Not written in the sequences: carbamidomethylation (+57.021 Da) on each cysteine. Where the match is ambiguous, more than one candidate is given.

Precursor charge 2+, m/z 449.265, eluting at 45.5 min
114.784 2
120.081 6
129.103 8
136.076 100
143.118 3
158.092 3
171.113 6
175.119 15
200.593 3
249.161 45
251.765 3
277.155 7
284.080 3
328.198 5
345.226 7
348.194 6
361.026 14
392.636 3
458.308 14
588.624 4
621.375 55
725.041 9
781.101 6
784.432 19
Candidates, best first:
  LYYIAVR 99%
Elemental formula: C44H68N10O10 | Backbone bonds with an ion: 5 of 6 | Order not fixed by the main ion series: A5-V6
Explained peaks: imm(Y) at 136.076; y5 at 621.375; a2 at 249.161; y6 at 784.432; y1 at 175.119; y4 at 458.308; y3 at 345.226; b2 at 277.155; int(YIA) at 348.194; int(AV) at 171.113; y3-NH3 at 328.198; int(AV-CO) at 143.118; y1-NH3 at 158.092

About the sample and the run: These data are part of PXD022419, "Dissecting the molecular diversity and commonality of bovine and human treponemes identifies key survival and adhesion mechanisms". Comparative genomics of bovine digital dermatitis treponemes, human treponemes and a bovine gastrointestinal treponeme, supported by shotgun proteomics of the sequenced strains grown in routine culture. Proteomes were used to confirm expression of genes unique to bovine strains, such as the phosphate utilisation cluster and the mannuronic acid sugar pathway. Experimental condition: material: cell pellet. Protease for the digest: trypsin. Tandem mass spectra were obtained on Q Exactive.